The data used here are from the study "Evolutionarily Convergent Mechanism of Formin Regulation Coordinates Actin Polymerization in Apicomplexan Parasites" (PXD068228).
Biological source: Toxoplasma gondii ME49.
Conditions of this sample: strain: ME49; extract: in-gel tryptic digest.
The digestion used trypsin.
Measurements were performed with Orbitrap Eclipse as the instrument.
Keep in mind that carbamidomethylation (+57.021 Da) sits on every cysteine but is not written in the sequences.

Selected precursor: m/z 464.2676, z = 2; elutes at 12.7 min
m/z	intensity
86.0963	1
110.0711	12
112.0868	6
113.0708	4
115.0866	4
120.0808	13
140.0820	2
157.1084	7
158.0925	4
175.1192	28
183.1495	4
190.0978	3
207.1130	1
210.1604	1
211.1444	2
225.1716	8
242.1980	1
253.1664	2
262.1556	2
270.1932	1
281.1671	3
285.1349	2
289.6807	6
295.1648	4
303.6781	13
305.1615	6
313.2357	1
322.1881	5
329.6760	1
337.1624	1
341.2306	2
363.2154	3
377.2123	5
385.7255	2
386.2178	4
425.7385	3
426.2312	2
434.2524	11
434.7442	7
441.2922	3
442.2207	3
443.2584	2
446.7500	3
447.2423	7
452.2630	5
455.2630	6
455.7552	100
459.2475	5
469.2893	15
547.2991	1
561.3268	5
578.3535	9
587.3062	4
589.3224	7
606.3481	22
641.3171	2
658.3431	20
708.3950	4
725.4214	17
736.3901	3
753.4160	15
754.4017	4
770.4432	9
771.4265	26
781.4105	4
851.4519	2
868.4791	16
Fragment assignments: 175.1192 y1 +R | 322.1881 y2 +F | 459.2475 y3 +H | 587.3062 y4 +Q | 658.3431 y5 +A | 329.6760 y5++ | 771.4265 y6 +L | 386.2178 y6++ | 270.1932 b2 +RL | 341.2306 b3 +A | 469.2893 b4 +Q | 606.3481 b5 +H | 303.6781 b5++ | 753.4160 b6 +F | 377.2123 b6++ | 157.1084 y1-H2O | 158.0925 y1-NH3 | 305.1615 y2-NH3 | 442.2207 y3-NH3 | 641.3171 y5-NH3 | 754.4017 y6-NH3 | 253.1664 b2-NH3 | 452.2630 b4-NH3 | 589.3224 b5-NH3 | 295.1648 b5-NH3++ | 736.3901 b6-NH3 | 242.1980 a2 | 313.2357 a3 | 441.2922 a4 | 578.3535 a5 | 725.4214 a6 | 455.2630 prec-H2O++ | 455.7552 prec-NH3++ | 285.1349 internal HF | 337.1624 internal AQH | 86.0963 imm. L/I | 110.0711 imm. H | 112.0868 imm. R-NH3 | 120.0808 imm. F
Rank 1: RLAQHFR
Posterior probability: 0.99
Could also be: none close
PTMs: none | Formula: C41H66N16O9 | Theoretical neutral mass: 926.5199 Da | Matched intensity: 76% | Backbone bonds with an ion: 6 of 6 | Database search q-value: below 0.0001 | Order taken from the database: none